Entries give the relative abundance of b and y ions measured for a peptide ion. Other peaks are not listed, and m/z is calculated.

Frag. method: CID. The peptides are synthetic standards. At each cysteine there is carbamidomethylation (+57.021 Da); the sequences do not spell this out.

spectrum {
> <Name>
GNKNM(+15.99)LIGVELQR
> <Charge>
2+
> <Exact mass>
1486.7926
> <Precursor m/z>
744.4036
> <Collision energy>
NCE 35
Product m/z & Rel. Int. & ion \\
300.167 & 22 & b_3+ \\
303.178 & 41 & y_2+ \\
351.201 & 2 & y_6++ \\
394.210 & 3 & b_7++ \\
407.743 & 5 & y_7++ \\
414.210 & 52 & b_4+ \\
416.262 & 126 & y_3+ \\
464.285 & 6 & y_8++ \\
472.255 & 5 & b_9++ \\
545.304 & 387 & y_4+ \\
561.245 & 49 & b_5+ \\
593.318 & 29 & b_11++ \\
644.373 & 90 & y_5+ \\
657.348 & 59 & b_12++ \\
658.871 & 379 & y_11++ \\
674.329 & 112 & b_6+ \\
701.394 & 999 & y_6+ \\
787.413 & 270 & b_7+ \\
814.478 & 358 & y_7+ \\
844.435 & 26 & b_8+ \\
927.562 & 175 & y_8+ \\
943.503 & 196 & b_9+ \\
1072.546 & 62 & b_10+ \\
1074.598 & 128 & y_9+ \\
1185.630 & 25 & b_11+ \\
1188.641 & 293 & y_10+ \\
1313.688 & 50 & b_12+ \\
1316.735 & 6 & y_11+ \\
}

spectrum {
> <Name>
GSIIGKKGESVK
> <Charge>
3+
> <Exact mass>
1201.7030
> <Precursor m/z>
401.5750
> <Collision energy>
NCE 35
Product m/z & Rel. Int. & ion \\
145.061 & 7 & b_2+ \\
147.113 & 7 & y_1+ \\
167.110 & 1 & y_3++ \\
231.632 & 2 & y_4++ \\
246.181 & 2 & y_2+ \\
258.145 & 11 & b_3+ \\
260.142 & 4 & y_5++ \\
324.190 & 999 & y_6++ \\
333.213 & 9 & y_3+ \\
371.229 & 13 & b_4+ \\
371.235 & 13 & b_8++ \\
388.237 & 13 & y_7++ \\
416.748 & 51 & y_8++ \\
428.250 & 3 & b_5+ \\
435.756 & 4 & b_9++ \\
462.256 & 5 & y_4+ \\
473.290 & 139 & y_9++ \\
479.272 & 7 & b_10++ \\
519.277 & 14 & y_5+ \\
528.806 & 22 & b_11++ \\
529.832 & 61 & y_10++ \\
556.345 & 4 & b_6+ \\
573.348 & 31 & y_11++ \\
647.372 & 3 & y_6+ \\
684.440 & 1 & b_7+ \\
775.467 & 1 & y_7+ \\
832.489 & 1 & y_8+ \\
870.504 & 1 & b_9+ \\
945.573 & 1 & y_9+ \\
}

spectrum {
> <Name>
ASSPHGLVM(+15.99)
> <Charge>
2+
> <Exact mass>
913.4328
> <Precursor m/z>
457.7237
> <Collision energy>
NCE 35
Product m/z & Rel. Int. & ion \\
159.076 & 81 & b_2+ \\
166.053 & 495 & y_1+ \\
240.614 & 1 & b_5++ \\
246.108 & 19 & b_3+ \\
265.122 & 393 & y_2+ \\
269.124 & 6 & b_6++ \\
286.647 & 4 & y_5++ \\
335.173 & 41 & y_6++ \\
343.161 & 12 & b_4+ \\
375.201 & 39 & b_8++ \\
378.689 & 806 & y_7++ \\
422.205 & 211 & y_8++ \\
435.227 & 175 & y_4+ \\
480.220 & 115 & b_5+ \\
537.242 & 12 & b_6+ \\
572.286 & 64 & y_5+ \\
650.326 & 317 & b_7+ \\
669.339 & 307 & y_6+ \\
749.394 & 999 & b_8+ \\
756.371 & 366 & y_7+ \\
843.403 & 19 & y_8+ \\
}

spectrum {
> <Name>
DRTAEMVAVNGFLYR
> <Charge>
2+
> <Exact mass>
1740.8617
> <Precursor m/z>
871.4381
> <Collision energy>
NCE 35
Product m/z & Rel. Int. & ion \\
272.135 & 17 & b_2+ \\
338.182 & 21 & y_2+ \\
373.183 & 10 & b_3+ \\
402.189 & 3 & b_7++ \\
444.220 & 12 & b_4+ \\
451.266 & 11 & y_3+ \\
470.256 & 7 & y_8++ \\
487.242 & 14 & b_9++ \\
519.790 & 10 & y_9++ \\
544.264 & 1 & b_10++ \\
572.774 & 11 & b_11++ \\
573.263 & 72 & b_5+ \\
585.310 & 20 & y_10++ \\
598.335 & 13 & y_4+ \\
646.309 & 11 & b_12++ \\
655.356 & 55 & y_5+ \\
685.350 & 11 & y_12++ \\
704.303 & 16 & b_6+ \\
735.874 & 14 & y_13++ \\
769.399 & 64 & y_6+ \\
784.382 & 11 & b_14++ \\
803.372 & 28 & b_7+ \\
813.925 & 999 & y_14++ \\
868.468 & 2 & y_7+ \\
874.409 & 8 & b_8+ \\
939.505 & 96 & y_8+ \\
973.477 & 28 & b_9+ \\
1038.573 & 46 & y_9+ \\
1087.520 & 24 & b_10+ \\
1144.542 & 25 & b_11+ \\
1169.614 & 115 & y_10+ \\
1291.610 & 17 & b_12+ \\
1298.656 & 17 & y_11+ \\
1369.693 & 28 & y_12+ \\
1404.694 & 32 & b_13+ \\
1470.741 & 50 & y_13+ \\
1567.757 & 40 & b_14+ \\
}

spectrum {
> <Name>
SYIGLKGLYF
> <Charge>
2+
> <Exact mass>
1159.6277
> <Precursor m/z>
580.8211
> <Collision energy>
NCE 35
Product m/z & Rel. Int. & ion \\
166.086 & 57 & y_1+ \\
251.103 & 413 & b_2+ \\
314.179 & 2 & y_5++ \\
329.150 & 432 & y_2+ \\
331.697 & 1 & b_6++ \\
360.208 & 4 & b_7++ \\
364.187 & 186 & b_3+ \\
370.721 & 3 & y_6++ \\
399.231 & 1 & y_7++ \\
416.750 & 5 & b_8++ \\
421.208 & 66 & b_4+ \\
442.234 & 16 & y_3+ \\
455.773 & 290 & y_8++ \\
498.282 & 141 & b_9++ \\
499.255 & 86 & y_4+ \\
534.292 & 185 & b_5+ \\
537.305 & 20 & y_9++ \\
627.350 & 285 & y_5+ \\
662.387 & 90 & b_6+ \\
719.409 & 23 & b_7+ \\
740.434 & 142 & y_6+ \\
797.456 & 999 & y_7+ \\
832.493 & 618 & b_8+ \\
910.540 & 721 & y_8+ \\
995.556 & 859 & b_9+ \\
1073.603 & 1 & y_9+ \\
}

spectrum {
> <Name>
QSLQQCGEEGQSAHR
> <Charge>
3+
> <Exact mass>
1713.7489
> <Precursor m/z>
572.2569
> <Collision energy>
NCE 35
Product m/z & Rel. Int. & ion \\
175.119 & 40 & y_1+ \\
192.111 & 2 & y_3++ \\
216.098 & 20 & b_2+ \\
235.627 & 18 & y_4++ \\
299.656 & 10 & y_5++ \\
312.178 & 158 & y_2+ \\
328.167 & 86 & y_6++ \\
329.182 & 83 & b_3+ \\
383.215 & 124 & y_3+ \\
392.688 & 77 & y_7++ \\
457.210 & 289 & y_8++ \\
457.241 & 289 & b_4+ \\
470.247 & 211 & y_4+ \\
485.720 & 289 & y_9++ \\
565.736 & 234 & y_10++ \\
585.299 & 18 & b_5+ \\
598.306 & 69 & y_5+ \\
629.765 & 999 & y_11++ \\
655.327 & 205 & y_6+ \\
693.794 & 310 & y_12++ \\
745.330 & 8 & b_6+ \\
750.336 & 277 & y_13++ \\
770.826 & 42 & b_14++ \\
784.370 & 187 & y_7+ \\
793.852 & 62 & y_14++ \\
802.351 & 7 & b_7+ \\
913.412 & 140 & y_8+ \\
931.394 & 5 & b_8+ \\
970.434 & 32 & y_9+ \\
1060.436 & 3 & b_9+ \\
1117.458 & 2 & b_10+ \\
1130.464 & 4 & y_10+ \\
1245.516 & 1 & b_11+ \\
1258.523 & 1 & y_11+ \\
1386.582 & 3 & y_12+ \\
}

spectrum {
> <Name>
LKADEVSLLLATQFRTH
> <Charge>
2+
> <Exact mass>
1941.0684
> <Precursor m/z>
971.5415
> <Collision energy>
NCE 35
Product m/z & Rel. Int. & ion \\
313.223 & 8 & b_3+ \\
413.226 & 75 & y_3+ \\
428.250 & 72 & b_4+ \\
485.284 & 4 & b_9++ \\
487.264 & 2 & y_8++ \\
557.293 & 43 & b_5+ \\
560.294 & 210 & y_4+ \\
577.345 & 8 & b_11++ \\
600.348 & 10 & y_10++ \\
643.864 & 17 & y_11++ \\
656.361 & 206 & b_6+ \\
688.353 & 275 & y_5+ \\
693.399 & 10 & y_12++ \\
743.393 & 89 & b_7+ \\
757.920 & 57 & y_13++ \\
765.432 & 10 & b_14++ \\
789.400 & 731 & y_6+ \\
815.433 & 82 & y_14++ \\
843.483 & 162 & b_15++ \\
850.952 & 288 & y_15++ \\
856.477 & 285 & b_8+ \\
860.437 & 999 & y_7+ \\
894.007 & 323 & b_16++ \\
914.999 & 70 & y_16++ \\
969.562 & 3 & b_9+ \\
973.521 & 16 & y_8+ \\
1082.646 & 504 & b_10+ \\
1086.605 & 635 & y_9+ \\
1153.683 & 442 & b_11+ \\
1199.690 & 204 & y_10+ \\
1254.730 & 147 & b_12+ \\
1286.722 & 623 & y_11+ \\
1382.789 & 142 & b_13+ \\
1385.790 & 182 & y_12+ \\
1514.833 & 146 & y_13+ \\
1529.857 & 84 & b_14+ \\
1629.859 & 49 & y_14+ \\
1685.958 & 74 & b_15+ \\
1700.897 & 40 & y_15+ \\
1787.006 & 95 & b_16+ \\
}

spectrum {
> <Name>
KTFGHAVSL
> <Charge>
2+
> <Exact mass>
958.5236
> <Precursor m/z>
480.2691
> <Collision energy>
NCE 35
Product m/z & Rel. Int. & ion \\
219.134 & 645 & y_2+ \\
230.150 & 48 & b_2+ \\
286.153 & 22 & b_5++ \\
292.164 & 3 & y_6++ \\
318.202 & 79 & y_3+ \\
321.672 & 140 & b_6++ \\
371.206 & 558 & b_7++ \\
377.218 & 37 & b_3+ \\
389.239 & 49 & y_4+ \\
414.722 & 999 & b_8++ \\
416.222 & 39 & y_8++ \\
434.240 & 49 & b_4+ \\
526.298 & 36 & y_5+ \\
571.299 & 167 & b_5+ \\
583.320 & 91 & y_6+ \\
642.336 & 196 & b_6+ \\
730.388 & 146 & y_7+ \\
741.404 & 903 & b_7+ \\
828.436 & 84 & b_8+ \\
831.436 & 311 & y_8+ \\
}